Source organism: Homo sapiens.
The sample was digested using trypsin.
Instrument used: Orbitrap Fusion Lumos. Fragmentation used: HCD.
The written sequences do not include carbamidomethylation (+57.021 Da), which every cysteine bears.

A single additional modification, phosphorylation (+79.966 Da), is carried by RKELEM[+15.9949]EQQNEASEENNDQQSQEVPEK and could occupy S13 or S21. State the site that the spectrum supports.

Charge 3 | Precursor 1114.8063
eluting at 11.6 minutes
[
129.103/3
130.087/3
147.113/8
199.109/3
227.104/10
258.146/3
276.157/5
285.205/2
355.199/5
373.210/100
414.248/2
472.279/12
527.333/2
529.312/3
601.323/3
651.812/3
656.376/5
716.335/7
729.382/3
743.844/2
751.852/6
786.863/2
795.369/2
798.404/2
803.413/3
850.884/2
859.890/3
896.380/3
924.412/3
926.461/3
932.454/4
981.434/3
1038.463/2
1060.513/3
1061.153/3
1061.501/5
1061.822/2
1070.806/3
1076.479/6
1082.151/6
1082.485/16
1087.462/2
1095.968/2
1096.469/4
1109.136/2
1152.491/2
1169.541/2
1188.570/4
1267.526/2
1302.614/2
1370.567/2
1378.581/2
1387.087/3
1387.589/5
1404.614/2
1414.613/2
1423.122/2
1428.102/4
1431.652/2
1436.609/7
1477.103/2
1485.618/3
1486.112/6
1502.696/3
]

A modification at S21 accounts for b14^2 at 859.890, b15^2 at 924.412 and b16^2 at 981.434, whereas one at S13 does not. RKELEM[+15.9949]EQQNEASEENNDQQS[+79.9663]QEVPEK, with S21 as the site.

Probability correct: 99%
Fragment matches: y1-H2O 129.103, y1-NH3 130.087, y1 147.113, internal PE-CO 199.109, internal PE 227.104, y2-H2O 258.146, y2 276.157, b2 285.205, y3-H2O 355.199, y3 373.210, b3 414.248, y4 472.279, b4 527.333, y5 601.323, b10^2 651.812, b5 656.376, b11^2 716.335, y6 729.382, b12^2 751.852, b13-NH3^2 786.863, b13^2 795.369, y7-H3PO4 798.404, b6 803.413, b14-H2O^2 850.884, b14^2 859.890, y7 896.380, b15^2 924.412, y8-H3PO4 926.461, b7 932.454, b16^2 981.434, b17^2 1038.463, b8 1060.513, parent-H3PO4^3 1082.151, parent-H3PO4^3 iso1 1082.485, b18-NH3^2 1087.462, b18^2 1095.968, b18^2 iso1 1096.469, parent-NH3^3 1109.136, y9 1152.491, y10-H3PO4 1169.541, b9 1188.570, y10 1267.526, b10 1302.614, b23-H3PO4^2 1387.087, b23-H3PO4^2 iso1 1387.589, b11 1431.652, b24-NH3^2 1477.103, b24^2 1485.618, b24^2 iso1 1486.112, b12 1502.696